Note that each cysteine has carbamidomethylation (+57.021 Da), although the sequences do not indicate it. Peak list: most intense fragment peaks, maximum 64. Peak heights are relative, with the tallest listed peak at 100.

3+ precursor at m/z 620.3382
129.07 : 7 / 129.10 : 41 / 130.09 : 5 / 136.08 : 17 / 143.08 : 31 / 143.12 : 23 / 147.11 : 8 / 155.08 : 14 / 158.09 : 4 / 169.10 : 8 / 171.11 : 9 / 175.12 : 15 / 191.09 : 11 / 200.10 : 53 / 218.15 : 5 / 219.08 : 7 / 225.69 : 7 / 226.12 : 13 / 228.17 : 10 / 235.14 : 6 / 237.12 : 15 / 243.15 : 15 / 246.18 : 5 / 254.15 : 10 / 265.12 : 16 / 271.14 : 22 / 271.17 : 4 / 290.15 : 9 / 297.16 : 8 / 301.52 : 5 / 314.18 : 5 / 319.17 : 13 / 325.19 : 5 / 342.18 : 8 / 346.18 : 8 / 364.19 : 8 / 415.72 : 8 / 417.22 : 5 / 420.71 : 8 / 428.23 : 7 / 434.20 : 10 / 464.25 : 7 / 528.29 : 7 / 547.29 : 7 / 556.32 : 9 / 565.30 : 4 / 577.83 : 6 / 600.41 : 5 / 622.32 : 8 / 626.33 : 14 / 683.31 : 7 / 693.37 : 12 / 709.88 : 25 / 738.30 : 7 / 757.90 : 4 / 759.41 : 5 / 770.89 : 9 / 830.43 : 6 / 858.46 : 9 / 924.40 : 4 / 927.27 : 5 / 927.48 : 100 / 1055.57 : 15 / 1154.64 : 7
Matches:
1) AAGAAVTYVKPHGALYNR (0.99)
PTMs: none
Calculated mass: 1857.9850 Da
Mass error: +4.2 ppm
Intensity explained: 61%
Fragment matches:
- 129.07: int(AG)
- 136.08: imm(Y)
- 143.08: b2
- 143.12: int(AV-CO)
- 158.09: y1-NH3
- 171.11: int(AV)
- 175.12: y1
- 200.10: b3
- 228.17: int(VK)
- 237.12: int(TY-CO)
- 243.15: a4
- 265.12: int(TY)
- 271.14: b4
- 314.18: a5
- 342.18: b5
- 346.18: int(VTY-H2O)
- 364.19: int(VTY)
- 415.72: y7^2+
- 464.25: y8^2+
- 528.29: y9^2+
- 565.30: y4
- 577.83: y10^2+
- 693.37: y6
- 709.88: y12^2+
- 759.41: y13^2+
- 830.43: y7
- 927.48: y8
- 1055.57: y9
- 1154.64: y10

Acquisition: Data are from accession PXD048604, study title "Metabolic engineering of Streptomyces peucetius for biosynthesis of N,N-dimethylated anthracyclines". The sample was prepared from Streptomyces peucetius subsp. caesius. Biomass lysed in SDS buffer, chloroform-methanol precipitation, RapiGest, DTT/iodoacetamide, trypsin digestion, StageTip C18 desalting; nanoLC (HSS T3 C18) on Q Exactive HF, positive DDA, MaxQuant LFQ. Digestion enzyme: trypsin. Mass spectrometer Q Exactive HF, fragmentation HCD.